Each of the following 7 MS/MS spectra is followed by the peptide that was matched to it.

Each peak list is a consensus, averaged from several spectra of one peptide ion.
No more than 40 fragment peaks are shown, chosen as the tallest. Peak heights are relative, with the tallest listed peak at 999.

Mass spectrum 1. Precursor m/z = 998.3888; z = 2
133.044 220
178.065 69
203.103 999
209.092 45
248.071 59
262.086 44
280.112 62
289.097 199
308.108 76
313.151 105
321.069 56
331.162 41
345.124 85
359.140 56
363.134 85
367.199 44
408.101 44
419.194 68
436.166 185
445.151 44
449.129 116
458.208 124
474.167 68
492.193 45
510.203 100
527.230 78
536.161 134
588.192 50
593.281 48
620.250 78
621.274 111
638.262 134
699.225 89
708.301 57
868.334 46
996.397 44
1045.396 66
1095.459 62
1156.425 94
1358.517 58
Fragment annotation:
133.044 → Imm-C(cam)
203.103 → b2
248.071 → int SC[Carbamidomethyl]
262.086 → int TC[Carbamidomethyl]
280.112 → int C[Carbamidomethyl]F-28
289.097 → int C[Carbamidomethyl]Q
308.108 → int C[Carbamidomethyl]F
313.151 → y3-18
321.069 → int C[Carbamidomethyl]C[Carbamidomethyl]
331.162 → y3
345.124 → b3-18
359.140 → int PTC[Carbamidomethyl]
363.134 → b3
408.101 → int SC[Carbamidomethyl]C[Carbamidomethyl]
436.166 → int C[Carbamidomethyl]FQ
449.129 → int C[Carbamidomethyl]C[Carbamidomethyl]Q
458.208 → int PTC[Carbamidomethyl]V
474.167 → y4-17
492.193 → b4-18
510.203 → b4
536.161 → int SC[Carbamidomethyl]C[Carbamidomethyl]Q
620.250 → b5-18
621.274 → int PTC[Carbamidomethyl]VY
638.262 → b5
708.301 → int PTC[Carbamidomethyl]VYS
996.397 → b8
1095.459 → b9
1358.517 → y11
Possible identities:
#1 TTC[Carbamidomethyl]FQPTC[Carbamidomethyl]VYSC[Carbamidomethyl]C[Carbamidomethyl]QPS, probability 90%

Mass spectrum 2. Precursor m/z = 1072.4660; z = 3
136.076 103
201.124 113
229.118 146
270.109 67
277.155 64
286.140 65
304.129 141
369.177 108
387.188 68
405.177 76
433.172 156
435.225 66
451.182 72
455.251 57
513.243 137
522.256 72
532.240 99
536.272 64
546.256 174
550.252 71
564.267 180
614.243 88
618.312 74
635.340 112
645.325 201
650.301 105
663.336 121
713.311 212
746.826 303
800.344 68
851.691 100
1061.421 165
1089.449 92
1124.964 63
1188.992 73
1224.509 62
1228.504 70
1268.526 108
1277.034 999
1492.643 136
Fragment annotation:
136.076 → Imm-Y
201.124 → a2
229.118 → b2
277.155 → int YL
286.140 → b3
369.177 → b4-18
387.188 → b4
435.225 → int GTYL
451.182 → int EGTY
513.243 → y5
522.256 → a5
532.240 → b5-18
550.252 → b5
614.243 → int PPC[Carbamidomethyl]C[Carbamidomethyl]V
635.340 → a6
645.325 → b6-18
650.301 → y6
663.336 → b6
713.311 → int PPC[Carbamidomethyl]C[Carbamidomethyl]VV
746.826 → y13(2+)
1228.504 → y21(2+)
1268.526 → y22-17(2+)
1277.034 → y22(2+)
1492.643 → y13
Possible identities:
#1 VEGTYLPPC[Carbamidomethyl]C[Carbamidomethyl]VVSC[Carbamidomethyl]TPPSC[Carbamidomethyl]C[Carbamidomethyl]QLHHAQAS, probability 90%

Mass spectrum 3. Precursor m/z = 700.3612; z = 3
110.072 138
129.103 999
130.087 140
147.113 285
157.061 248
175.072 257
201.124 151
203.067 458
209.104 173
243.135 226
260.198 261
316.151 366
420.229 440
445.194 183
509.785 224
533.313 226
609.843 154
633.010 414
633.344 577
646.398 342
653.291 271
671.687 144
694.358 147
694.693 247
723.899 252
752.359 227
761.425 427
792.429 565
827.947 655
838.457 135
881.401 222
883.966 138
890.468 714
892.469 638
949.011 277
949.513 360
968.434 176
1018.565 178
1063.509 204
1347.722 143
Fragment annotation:
110.072 → Imm-H
129.103 → y1-18
130.087 → y1-17
147.113 → y1
175.072 → a2
201.124 → int SL
203.067 → b2
209.104 → int AH
243.135 → int LE
260.198 → y2
316.151 → b3
420.229 → y3
445.194 → b4
509.785 → y8(2+)
533.313 → y4
609.843 → y10(2+)
633.010 → y16(3+)
633.344 → y16(3+) 13C
646.398 → y5
653.291 → b6
694.358 → parent-18(3+)
694.693 → parent-17(3+)
723.899 → y12(2+)
752.359 → b7
761.425 → y6
792.429 → y13(2+)
827.947 → y14(2+)
881.401 → b8
890.468 → y7
892.469 → y15(2+)
949.011 → y16(2+)
949.513 → y16(2+) 13C
968.434 → b9
1018.565 → y8
1063.509 → b10-18
1347.722 → y11
Possible identities:
#1 SDLEAHVESLKEDLLC[Carbamidomethyl]LK, probability 99%

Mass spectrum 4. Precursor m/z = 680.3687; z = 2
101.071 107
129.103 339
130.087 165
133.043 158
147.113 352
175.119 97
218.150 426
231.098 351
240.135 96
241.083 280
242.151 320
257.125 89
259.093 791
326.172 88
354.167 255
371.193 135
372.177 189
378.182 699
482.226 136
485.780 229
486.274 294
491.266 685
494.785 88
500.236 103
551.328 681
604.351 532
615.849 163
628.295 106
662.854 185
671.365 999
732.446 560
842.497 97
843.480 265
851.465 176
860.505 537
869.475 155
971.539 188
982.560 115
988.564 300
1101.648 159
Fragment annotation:
101.071 → Imm-Q
129.103 → y1-18
130.087 → y1-17
133.043 → Imm-C(cam)
147.113 → y1
218.150 → y2
231.098 → a2
241.083 → b2-18
242.151 → int LQ
257.125 → int QQ
259.093 → b2
354.167 → b3-18
371.193 → int ELQ
372.177 → b3
378.182 → y3
482.226 → b4-18
486.274 → y8-17(2+)
491.266 → y4
494.785 → y8(2+)
500.236 → b4
551.328 → y9(2+)
604.351 → y5
615.849 → y10(2+)
628.295 → b5
671.365 → parent-18(2+)
732.446 → y6
843.480 → y7-17
851.465 → b7-18
860.505 → y7
869.475 → b7
971.539 → y8-17
982.560 → b8
988.564 → y8
1101.648 → y9
Possible identities:
#1 EELQQKILC[Carbamidomethyl]AK, probability 99%

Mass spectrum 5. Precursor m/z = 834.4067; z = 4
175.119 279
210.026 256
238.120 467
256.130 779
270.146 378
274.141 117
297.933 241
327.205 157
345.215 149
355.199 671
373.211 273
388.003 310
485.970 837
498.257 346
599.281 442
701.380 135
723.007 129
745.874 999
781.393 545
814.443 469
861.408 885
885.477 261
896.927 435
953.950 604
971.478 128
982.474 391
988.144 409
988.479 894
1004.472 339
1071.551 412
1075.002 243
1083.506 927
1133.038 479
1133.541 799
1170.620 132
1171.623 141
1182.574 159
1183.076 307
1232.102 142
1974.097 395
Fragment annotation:
175.119 → y1
256.130 → b3-18
274.141 → b3
345.215 → a4
355.199 → b4-18
373.211 → b4
599.281 → int PSNSNV
745.874 → y14(2+)
781.393 → y15(2+)
861.408 → y16(2+)
896.927 → y17(2+)
953.950 → y18(2+)
971.478 → b10
988.144 → y29(3+)
988.479 → y29(3+) 13C
1004.472 → y19(2+)
1075.002 → y21-17(2+)
1083.506 → y21(2+)
1133.038 → y22(2+)
1133.541 → y22(2+) 13C
1182.574 → y23(2+)
1183.076 → y23(2+) 13C
1232.102 → y24(2+)
Possible identities:
#1 VSSVPSNSNVVVGTTNAC[Carbamidomethyl]APSARVGVC[Carbamidomethyl]GGSC[Carbamidomethyl]KR, probability 90%

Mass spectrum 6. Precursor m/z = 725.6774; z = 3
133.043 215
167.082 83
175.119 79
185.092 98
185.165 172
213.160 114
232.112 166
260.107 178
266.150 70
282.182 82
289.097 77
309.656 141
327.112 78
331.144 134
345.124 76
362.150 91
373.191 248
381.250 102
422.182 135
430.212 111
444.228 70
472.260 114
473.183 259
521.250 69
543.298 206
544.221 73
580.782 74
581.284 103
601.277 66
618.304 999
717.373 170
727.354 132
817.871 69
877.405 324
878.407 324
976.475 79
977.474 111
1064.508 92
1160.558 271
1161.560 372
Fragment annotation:
133.043 → Imm-C(cam)
167.082 → int PS-18
175.119 → y1
185.092 → int PS
185.165 → a2
213.160 → b2
232.112 → int VC[Carbamidomethyl]-28
260.107 → int VC[Carbamidomethyl]
289.097 → int C[Carbamidomethyl]Q
309.656 → y5(2+)
327.112 → int PSC[Carbamidomethyl]-18
331.144 → int C[Carbamidomethyl]VA
345.124 → int PSC[Carbamidomethyl]
373.191 → b3
422.182 → y3
430.212 → int VC[Carbamidomethyl]VA
472.260 → b4
473.183 → int PSC[Carbamidomethyl]Q
521.250 → y4
543.298 → b5
580.782 → y10(2+)
581.284 → y10(2+) 13C
601.277 → y5-17
618.304 → y5
717.373 → y6
877.405 → y7
878.407 → y7 13C
976.475 → y8
1160.558 → y10
1161.560 → y10 13C
Possible identities:
#1 IVC[Carbamidomethyl]VAPSC[Carbamidomethyl]QPSVC[Carbamidomethyl]VPVSC[Carbamidomethyl]R, probability 99%

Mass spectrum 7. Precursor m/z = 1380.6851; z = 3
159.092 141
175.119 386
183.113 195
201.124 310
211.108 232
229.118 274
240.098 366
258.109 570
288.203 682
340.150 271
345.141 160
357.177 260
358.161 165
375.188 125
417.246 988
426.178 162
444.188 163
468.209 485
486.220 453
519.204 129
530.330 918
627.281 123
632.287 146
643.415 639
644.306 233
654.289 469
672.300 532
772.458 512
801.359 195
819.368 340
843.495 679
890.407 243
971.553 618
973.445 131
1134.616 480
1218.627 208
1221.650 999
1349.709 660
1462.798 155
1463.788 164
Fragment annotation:
159.092 → Imm-W
175.119 → y1
201.124 → a2
211.108 → b2-18
229.118 → b2
240.098 → int EQ-18
258.109 → int EQ
288.203 → y2
340.150 → b3-18
345.141 → int SEQ
357.177 → int VEQ
358.161 → b3
417.246 → y3
426.178 → int EQW-18
444.188 → int EQW
468.209 → b4-18
486.220 → b4
530.330 → y4
643.415 → y5
644.306 → a5
654.289 → b5-18
672.300 → b5
772.458 → y6
801.359 → b6-18
819.368 → b6
843.495 → y7
890.407 → b7
971.553 → y8
973.445 → b8-18
1134.616 → y9
1221.650 → y10
1349.709 → y11
1462.798 → y12
1463.788 → y12 13C
Possible identities:
#1 EVEQWFATQTEELNKQVVSSSEQLQSYQAEIIELR, probability 99%

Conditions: The sample originates from Homo sapiens. Note that fragmentation was by HCD.